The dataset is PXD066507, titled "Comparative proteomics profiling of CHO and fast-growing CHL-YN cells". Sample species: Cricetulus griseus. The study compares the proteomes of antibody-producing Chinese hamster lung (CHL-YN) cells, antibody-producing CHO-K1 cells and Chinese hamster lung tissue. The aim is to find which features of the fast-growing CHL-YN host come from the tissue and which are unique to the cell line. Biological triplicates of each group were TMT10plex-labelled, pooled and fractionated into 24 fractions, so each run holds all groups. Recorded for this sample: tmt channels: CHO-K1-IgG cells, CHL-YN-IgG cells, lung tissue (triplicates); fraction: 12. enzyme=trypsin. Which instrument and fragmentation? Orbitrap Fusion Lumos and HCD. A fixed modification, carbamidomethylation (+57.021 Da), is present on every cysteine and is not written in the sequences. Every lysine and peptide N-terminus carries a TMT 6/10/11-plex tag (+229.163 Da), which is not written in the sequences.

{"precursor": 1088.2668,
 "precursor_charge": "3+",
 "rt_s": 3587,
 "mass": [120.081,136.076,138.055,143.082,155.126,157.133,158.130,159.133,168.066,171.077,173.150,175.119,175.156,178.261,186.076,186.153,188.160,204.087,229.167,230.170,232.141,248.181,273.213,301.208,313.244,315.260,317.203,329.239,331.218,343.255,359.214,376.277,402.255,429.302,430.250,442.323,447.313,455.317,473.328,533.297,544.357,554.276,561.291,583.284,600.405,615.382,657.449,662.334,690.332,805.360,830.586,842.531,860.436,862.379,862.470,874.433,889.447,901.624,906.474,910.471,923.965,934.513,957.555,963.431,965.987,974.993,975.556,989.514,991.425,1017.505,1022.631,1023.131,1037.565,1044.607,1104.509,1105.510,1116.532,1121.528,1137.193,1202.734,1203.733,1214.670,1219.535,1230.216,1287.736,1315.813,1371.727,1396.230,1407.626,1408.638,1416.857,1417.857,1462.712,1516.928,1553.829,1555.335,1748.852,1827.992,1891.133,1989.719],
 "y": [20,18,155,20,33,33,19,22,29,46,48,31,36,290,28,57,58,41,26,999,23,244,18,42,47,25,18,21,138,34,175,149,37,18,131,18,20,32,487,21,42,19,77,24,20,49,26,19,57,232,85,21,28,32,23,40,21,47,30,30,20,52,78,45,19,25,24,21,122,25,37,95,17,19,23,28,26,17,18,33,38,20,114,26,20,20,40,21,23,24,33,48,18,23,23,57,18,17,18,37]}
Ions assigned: tag ion at 230.170 | a(1) at 331.218 | b(1) at 359.214 | y(1) at 376.277 | a(2) at 402.255 | b(2) at 430.250 | y(2)-H2O at 455.317 | y(2) at 473.328 | a(3) at 533.297 | y(5)++ at 544.357 | b(3) at 561.291 | int(WAK) at 615.382 | a(4) at 662.334 | b(4) at 690.332 | b(5) at 805.360 | y(3) at 830.586 | b(6) at 862.379 | b(12)++ at 874.433 | y(4) at 901.624 | b(13)++ at 923.965 | a(7) at 963.431 | b(7) at 991.425 | y(12)++ at 1022.631 | b(8) at 1104.509 | b(8) isotope at 1105.510 | y(6) at 1202.734 | y(6) isotope at 1203.733 | b(9) at 1219.535 | y(7) at 1315.813 | y(8) at 1416.857 | y(8) isotope at 1417.857
Proposed peptide: EAMEDGEIDGNKVTLDWAKPK, firm
Modifications: only the fixed ones
Molecular formula: C133[13C]16H240N30[15N]4O44S
Theoretical neutral mass: 3261.7727 Da
Intensity explained: 57%
Cleavages seen: 18 of 20
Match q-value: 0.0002
Order not fixed by the main ion series: G10-K12